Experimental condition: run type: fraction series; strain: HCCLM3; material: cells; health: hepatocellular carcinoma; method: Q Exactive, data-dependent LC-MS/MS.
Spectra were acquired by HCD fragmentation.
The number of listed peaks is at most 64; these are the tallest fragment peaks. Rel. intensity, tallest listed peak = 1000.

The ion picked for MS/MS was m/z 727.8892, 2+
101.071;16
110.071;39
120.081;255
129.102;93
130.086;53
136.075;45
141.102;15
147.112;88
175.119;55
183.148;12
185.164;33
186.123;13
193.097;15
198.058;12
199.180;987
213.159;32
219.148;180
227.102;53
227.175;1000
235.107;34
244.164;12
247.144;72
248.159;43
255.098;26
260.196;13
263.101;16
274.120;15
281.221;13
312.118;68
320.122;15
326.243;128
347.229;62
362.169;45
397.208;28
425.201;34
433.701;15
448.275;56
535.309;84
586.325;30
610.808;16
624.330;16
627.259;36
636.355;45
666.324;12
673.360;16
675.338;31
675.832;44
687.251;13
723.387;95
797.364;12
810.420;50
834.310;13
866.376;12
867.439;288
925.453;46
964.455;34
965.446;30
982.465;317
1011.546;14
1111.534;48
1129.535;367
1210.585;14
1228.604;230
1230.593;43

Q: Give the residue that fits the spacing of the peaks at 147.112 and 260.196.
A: gap=113.084; residue=leucine or isoleucine (L/I); residue mass=113.084

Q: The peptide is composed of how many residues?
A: 14 residues.

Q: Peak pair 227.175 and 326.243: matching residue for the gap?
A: Spacing 99.068 -> valine (V), residue mass 99.068.

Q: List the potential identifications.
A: LIVFDGSSTSTSIK
Est. probability: 99%

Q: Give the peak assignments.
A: 120.081 [immonium F], 129.102 [y1-H2O], 130.086 [y1-NH3], 147.112 [y1], 185.164 [internal IV-CO], 199.180 [a2], 213.159 [internal IV], 219.148 [internal VF-CO], 227.175 [b2], 235.107 [internal FD-CO], 247.144 [internal VF], 260.196 [y2], 263.101 [internal FD], 320.122 [internal FDG], 326.243 [b3], 347.229 [y3], 362.169 [internal VFD], 448.275 [y4], 535.309 [y5], 636.355 [y6], 723.387 [y7], 810.420 [y8], 867.439 [y9], 964.455 [y10-H2O], 965.446 [y10-NH3], 982.465 [y10], 1111.534 [y11-H2O], 1129.535 [y11], 1210.585 [y12-H2O], 1228.604 [y12]

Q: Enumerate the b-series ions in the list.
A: b2 and b3.

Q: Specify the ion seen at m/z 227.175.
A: Peak at m/z 227.175, assigned b2: the first 2 residues (LI), charge 1+.

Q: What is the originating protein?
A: Ashwin (C2orf49, Q9BVC5), residues 101 to 114.